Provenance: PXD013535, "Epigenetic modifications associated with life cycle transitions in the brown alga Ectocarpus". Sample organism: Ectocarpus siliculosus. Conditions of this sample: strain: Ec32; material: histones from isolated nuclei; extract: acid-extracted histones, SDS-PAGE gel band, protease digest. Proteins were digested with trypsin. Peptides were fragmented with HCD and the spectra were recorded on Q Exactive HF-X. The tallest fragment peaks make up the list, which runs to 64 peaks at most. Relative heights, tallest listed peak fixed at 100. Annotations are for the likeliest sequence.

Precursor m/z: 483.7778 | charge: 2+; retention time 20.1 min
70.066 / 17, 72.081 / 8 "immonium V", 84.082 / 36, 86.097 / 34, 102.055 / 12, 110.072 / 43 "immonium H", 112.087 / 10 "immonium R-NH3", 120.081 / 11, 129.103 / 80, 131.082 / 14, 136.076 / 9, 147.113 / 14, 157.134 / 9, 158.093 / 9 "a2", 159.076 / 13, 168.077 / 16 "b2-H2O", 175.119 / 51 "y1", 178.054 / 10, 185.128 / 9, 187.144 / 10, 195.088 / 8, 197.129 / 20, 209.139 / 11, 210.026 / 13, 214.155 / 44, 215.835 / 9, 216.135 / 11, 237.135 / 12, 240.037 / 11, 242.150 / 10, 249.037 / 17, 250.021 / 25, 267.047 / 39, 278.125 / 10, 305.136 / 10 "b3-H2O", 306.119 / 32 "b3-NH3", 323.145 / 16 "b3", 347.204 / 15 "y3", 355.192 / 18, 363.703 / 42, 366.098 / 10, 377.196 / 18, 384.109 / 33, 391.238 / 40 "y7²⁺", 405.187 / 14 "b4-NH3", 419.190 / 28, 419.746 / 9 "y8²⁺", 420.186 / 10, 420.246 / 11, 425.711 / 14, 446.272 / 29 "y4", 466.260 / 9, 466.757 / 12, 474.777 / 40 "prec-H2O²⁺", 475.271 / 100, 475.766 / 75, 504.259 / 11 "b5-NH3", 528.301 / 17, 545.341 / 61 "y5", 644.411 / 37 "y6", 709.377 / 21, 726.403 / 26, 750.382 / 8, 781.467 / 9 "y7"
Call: QGHVVVATR (very high, 99%)
Molecular formula: C41H71N15O12 | Calculated mass: 965.5407 Da | Matched intensity: 32% | Protein's organism: Ectocarpus siliculosus